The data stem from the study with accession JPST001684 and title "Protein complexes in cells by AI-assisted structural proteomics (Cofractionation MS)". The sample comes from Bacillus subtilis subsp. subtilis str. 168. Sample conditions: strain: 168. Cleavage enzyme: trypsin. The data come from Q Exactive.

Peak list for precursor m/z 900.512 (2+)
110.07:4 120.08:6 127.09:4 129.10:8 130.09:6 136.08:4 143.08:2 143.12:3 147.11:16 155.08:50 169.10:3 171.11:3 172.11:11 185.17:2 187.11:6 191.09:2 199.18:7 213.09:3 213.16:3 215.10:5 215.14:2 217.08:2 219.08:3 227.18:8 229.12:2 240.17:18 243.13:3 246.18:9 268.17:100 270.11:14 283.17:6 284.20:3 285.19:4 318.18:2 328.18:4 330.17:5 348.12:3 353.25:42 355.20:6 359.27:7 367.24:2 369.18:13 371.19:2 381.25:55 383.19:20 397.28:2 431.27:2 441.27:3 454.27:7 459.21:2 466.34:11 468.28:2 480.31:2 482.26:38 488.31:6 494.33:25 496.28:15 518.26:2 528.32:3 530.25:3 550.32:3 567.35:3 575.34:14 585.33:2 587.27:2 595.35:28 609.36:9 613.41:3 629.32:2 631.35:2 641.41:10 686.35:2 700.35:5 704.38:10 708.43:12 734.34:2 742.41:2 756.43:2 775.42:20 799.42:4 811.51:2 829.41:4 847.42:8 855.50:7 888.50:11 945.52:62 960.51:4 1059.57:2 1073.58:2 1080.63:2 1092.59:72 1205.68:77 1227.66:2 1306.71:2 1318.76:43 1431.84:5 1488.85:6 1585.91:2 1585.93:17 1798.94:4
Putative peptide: VDPGLILFGLAESELVK
Confidence: 0.99
Also possible: none in contention
Modified residues: none
Chemical formula: C84H138N18O25
Calculated monoisotopic mass: 1799.0081 Da
Share of listed intensity explained: 78%
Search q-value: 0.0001
Protein match: 5-oxoprolinase subunit A (pxpA, P42963)
Location: 136-152
Residues the ladder does not order: V1-D2, P3-G4
Interpreted peaks:
mz,ion
147.11,y1
246.18,y2
359.27,y3
488.31,y4
575.34,y5
704.38,y6
775.42,y7
888.50,y8
945.52,y9
1092.59,y10
1205.68,y11
1318.76,y12
1431.84,y13
1585.93,y15
215.10,b2
369.18,b4
482.26,b5
595.35,b6
708.43,b7
855.50,b8
129.10,y1-H2O
130.09,y1-NH3
187.11,a2
454.27,a5
567.35,a6
127.09,int(PG-CO)
143.12,int(GL-CO)
155.08,int(PG)
171.11,int(GL)
185.17,int(LV-CO)
199.18,int(LI-CO)
213.09,int(DP)
213.16,int(LV)
215.14,int(EL-CO)
217.08,int(ES)
227.18,int(LI)
243.13,int(EL)
268.17,int(PGL)
270.11,int(DPG)
284.20,int(GLI)
318.18,int(LFG)
330.17,int(SEL)
371.19,int(GLAE)
381.25,int(PGLI)
383.19,int(DPGL)
397.28,int(GLIL)
431.27,int(ILFG)
459.21,int(ESEL)
494.33,int(PGLIL)
641.41,int(PGLILF)
120.08,immonium F